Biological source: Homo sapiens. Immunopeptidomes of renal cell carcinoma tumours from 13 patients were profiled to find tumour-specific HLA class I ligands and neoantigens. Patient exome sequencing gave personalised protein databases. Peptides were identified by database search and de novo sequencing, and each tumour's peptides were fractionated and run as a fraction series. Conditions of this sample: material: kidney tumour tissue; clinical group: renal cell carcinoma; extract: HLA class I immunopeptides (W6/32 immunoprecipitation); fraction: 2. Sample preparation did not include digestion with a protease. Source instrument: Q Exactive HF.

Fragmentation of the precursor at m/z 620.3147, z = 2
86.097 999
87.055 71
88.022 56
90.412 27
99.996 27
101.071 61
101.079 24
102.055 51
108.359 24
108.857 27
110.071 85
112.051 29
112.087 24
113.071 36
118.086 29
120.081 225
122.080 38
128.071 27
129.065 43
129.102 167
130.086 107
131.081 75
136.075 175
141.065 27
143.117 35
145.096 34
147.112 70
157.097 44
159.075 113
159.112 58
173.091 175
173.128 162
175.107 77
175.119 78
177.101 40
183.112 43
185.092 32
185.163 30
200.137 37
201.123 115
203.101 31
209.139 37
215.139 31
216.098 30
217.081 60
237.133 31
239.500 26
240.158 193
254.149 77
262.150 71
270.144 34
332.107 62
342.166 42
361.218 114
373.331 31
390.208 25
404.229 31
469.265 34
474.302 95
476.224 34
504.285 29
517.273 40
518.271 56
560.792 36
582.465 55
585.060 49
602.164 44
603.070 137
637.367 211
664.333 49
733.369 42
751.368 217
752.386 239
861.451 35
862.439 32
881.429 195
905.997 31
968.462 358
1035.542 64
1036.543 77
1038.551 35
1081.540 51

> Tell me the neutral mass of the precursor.
First m/z − 1.00728, then × 2: 1238.615 Da.

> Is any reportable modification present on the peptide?
No, none to report.

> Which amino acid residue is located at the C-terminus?
Arginine, symbol R.

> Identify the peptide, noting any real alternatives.
ASLSEDYIVSR 99%

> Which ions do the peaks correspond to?
y1 (175.119) | y2 (262.150) | y3 (361.218) | y4 (474.302) | y5 (637.367) | y6 (752.386) | y7 (881.429) | y8 (968.462) | y9 (1081.540) | b2 (159.075) | y8-NH3++ (476.224) | b2-H2O (141.065) | b3-H2O (254.149) | a2 (131.081) | SL-CO internal (173.128) | SL-H2O internal (183.112) | SL internal (201.123) | SE internal (217.081) | SED internal (332.107) | imm L/I (86.097) | imm E (102.055) | imm R-NH3 (112.087) | imm Y (136.075)

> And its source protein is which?
Dynein axonemal heavy chain 11 (DNAH11, Q96DT5), residues 2525 to 2535.

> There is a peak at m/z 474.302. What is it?
m/z 474.302: y4, the last 4 residues (IVSR), charge 1+.

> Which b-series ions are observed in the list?
b2.